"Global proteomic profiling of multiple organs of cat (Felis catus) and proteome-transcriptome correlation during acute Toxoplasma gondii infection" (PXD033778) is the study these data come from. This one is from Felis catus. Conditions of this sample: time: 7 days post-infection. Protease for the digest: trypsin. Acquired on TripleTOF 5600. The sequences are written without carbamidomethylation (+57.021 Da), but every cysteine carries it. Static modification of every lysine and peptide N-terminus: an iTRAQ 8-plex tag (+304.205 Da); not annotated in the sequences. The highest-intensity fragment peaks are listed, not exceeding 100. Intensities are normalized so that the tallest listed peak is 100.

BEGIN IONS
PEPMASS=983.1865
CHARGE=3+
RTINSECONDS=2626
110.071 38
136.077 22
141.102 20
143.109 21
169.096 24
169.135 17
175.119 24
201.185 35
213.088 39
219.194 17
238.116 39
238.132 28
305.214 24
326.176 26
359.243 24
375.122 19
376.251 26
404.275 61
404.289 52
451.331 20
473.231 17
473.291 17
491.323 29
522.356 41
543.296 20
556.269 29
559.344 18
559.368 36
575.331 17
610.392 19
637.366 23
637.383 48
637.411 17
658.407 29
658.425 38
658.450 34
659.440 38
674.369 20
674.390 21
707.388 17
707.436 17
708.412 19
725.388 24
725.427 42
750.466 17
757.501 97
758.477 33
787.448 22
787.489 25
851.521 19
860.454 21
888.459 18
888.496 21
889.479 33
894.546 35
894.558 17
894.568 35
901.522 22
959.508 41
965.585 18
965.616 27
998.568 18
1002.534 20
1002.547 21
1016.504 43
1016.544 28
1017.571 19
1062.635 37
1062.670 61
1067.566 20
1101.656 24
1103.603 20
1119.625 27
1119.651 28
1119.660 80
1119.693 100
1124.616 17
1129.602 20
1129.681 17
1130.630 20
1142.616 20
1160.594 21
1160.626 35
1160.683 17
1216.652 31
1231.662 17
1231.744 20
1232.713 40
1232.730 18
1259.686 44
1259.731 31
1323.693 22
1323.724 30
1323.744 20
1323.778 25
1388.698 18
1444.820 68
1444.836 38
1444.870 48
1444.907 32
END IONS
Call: VSFSYAGLSGDDPDLGPAHVVTVIAR
Estimated confidence: 0.99
PTMs: only the fixed ones
Formula: C125[13C]7H207N34[15N]O41
Precursor error: -0.6 ppm
Bonds covered: 19 of 25
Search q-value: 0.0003
Organism: Felis catus
Measured neutral mass: 2946.538 Da
Order taken from the database: S2-S4, G10-D11, V21-V23, I24-A25
Fragment ions: 757.501 = y7 | 1119.660 = y11 | 1444.820 = y14 | 404.275 = b1 | 725.427 = b4 | 959.508 = b6 | 658.425 = y6 | 110.071 = immonium H | 1062.635 = y10 | 894.546 = y8 | 1216.652 = b9 | 1016.544 = b7 | 1101.656 = y11-18 | 305.214 = whole tag | 175.119 = y1 | 359.243 = y3 | 136.077 = immonium Y | 674.390 = y13(2+) | 1129.602 = b8 | 610.392 = a3 | 888.459 = b5 | 965.585 = y9 | 1232.730 = y12 | 1388.698 = b11